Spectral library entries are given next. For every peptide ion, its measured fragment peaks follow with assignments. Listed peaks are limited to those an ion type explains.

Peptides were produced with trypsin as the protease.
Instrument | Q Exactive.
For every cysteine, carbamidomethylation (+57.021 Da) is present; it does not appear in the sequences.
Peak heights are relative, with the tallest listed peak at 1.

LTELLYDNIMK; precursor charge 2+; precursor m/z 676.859
102.054 <0.234> E immonium; 129.102 <0.444> y1-H2O; 130.086 <0.074> y1-NH3; 136.075 <0.535> Y immonium; 147.112 <0.266> y1
187.144 <0.505> a2; 197.128 <1.000> b2-H2O; 200.139 <0.069> int NI-CO; 203.102 <0.054> int TE-CO; 215.139 <0.532> b2
217.135 <0.067> int IM-CO; 228.134 <0.066> int NI; 230.076 <0.083> int DN; 231.097 <0.320> int TE; 243.133 <0.166> int EL
245.131 <0.182> int IM; 249.160 <0.087> int LY-CO; 260.142 <0.039> y2-H2O; 277.155 <0.043> int LY; 278.153 <0.312> y2
279.097 <0.096> int YD; 326.171 <0.361> b3-H2O; 343.161 <0.102> int DNI; 344.180 <0.331> b3; 391.237 <0.080> y3
393.138 <0.287> int YDN; 505.277 <0.178> y4; 506.222 <0.263> int LYDN; 620.307 <0.217> y5; 783.370 <0.393> y6
896.450 <0.360> y7; 1009.547 <0.064> y8
Chance of being right: 99%

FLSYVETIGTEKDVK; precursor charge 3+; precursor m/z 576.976
129.103 <0.666> y1-H2O; 136.076 <0.552> Y immonium; 147.113 <0.314> y1; 233.165 <1.000> a2; 246.182 <0.286> y2
261.160 <0.173> b2; 350.172 <0.091> int SYV; 474.220 <0.057> int TEKD; 489.304 <0.128> y4; 719.396 <0.153> y6
776.415 <0.974> y7; 889.497 <0.376> y8; 990.547 <0.440> y9; 1101.577 <0.143> y10-H2O; 1119.590 <0.529> y10
1218.657 <0.175> y11
Chance of being right: 99%

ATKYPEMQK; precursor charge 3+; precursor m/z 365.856
84.045 <0.098> E-H2O immonium; 84.081 <0.436> K-NH3 immonium; 101.072 <0.045> Q immonium; 102.056 <0.070> E immonium; 104.053 <0.104> M immonium
129.103 <1.000> y1-H2O; 130.087 <0.107> y1-NH3; 136.076 <0.093> Y immonium; 145.097 <0.078> a2; 147.113 <0.175> y1
257.161 <0.070> y2-H2O; 258.145 <0.104> y2-NH3; 275.172 <0.069> y2; 358.143 <0.075> int PEM; 375.203 <0.066> int TKY-H2O
390.166 <0.063> int YPE; 393.213 <0.100> int TKY; 406.212 <0.259> y3; 464.252 <0.118> b4; 486.200 <0.096> int PEMQ
517.248 <0.126> y4-H2O; 535.255 <0.066> y4; 632.313 <0.792> y5; 795.371 <0.334> y6
Chance of being right: 99%

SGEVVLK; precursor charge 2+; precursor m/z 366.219
60.045 <0.156> a1; 72.081 <0.178> V immonium; 84.045 <0.093> E-H2O immonium; 84.082 <0.177> K-NH3 immonium; 86.097 <1.000> L/I immonium
102.055 <0.059> E immonium; 117.066 <0.043> a2; 129.103 <0.223> y1-H2O; 130.087 <0.096> y1-NH3; 145.061 <0.063> b2
147.113 <0.150> y1; 260.198 <0.060> y2; 274.104 <0.021> b3; 286.140 <0.021> int GEV; 359.265 <0.018> y3
458.335 <0.024> y4; 644.396 <0.038> y6
Chance of being right: 99%

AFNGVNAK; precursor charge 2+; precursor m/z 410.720
72.082 <0.147> V immonium; 84.081 <0.203> K-NH3 immonium; 120.081 <1.000> F immonium; 129.102 <0.187> y1-H2O; 147.113 <0.125> y1
191.118 <0.646> a2; 218.150 <0.048> y2; 219.113 <0.078> b2; 315.167 <0.064> y3-NH3; 332.193 <0.205> y3
488.283 <0.172> y5; 585.299 <0.072> y6-NH3; 602.327 <0.331> y6
Chance of being right: 99%

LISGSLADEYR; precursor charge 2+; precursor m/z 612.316
102.055 <0.102> E immonium; 136.076 <0.420> Y immonium; 158.092 <0.078> y1-NH3; 175.118 <0.383> y1; 199.179 <0.692> a2
227.173 <0.091> b2; 338.180 <0.137> y2; 467.223 <0.124> y3; 910.423 <0.117> y8; 980.436 <0.082> y9-NH3
997.452 <1.000> y9
Chance of being right: 99%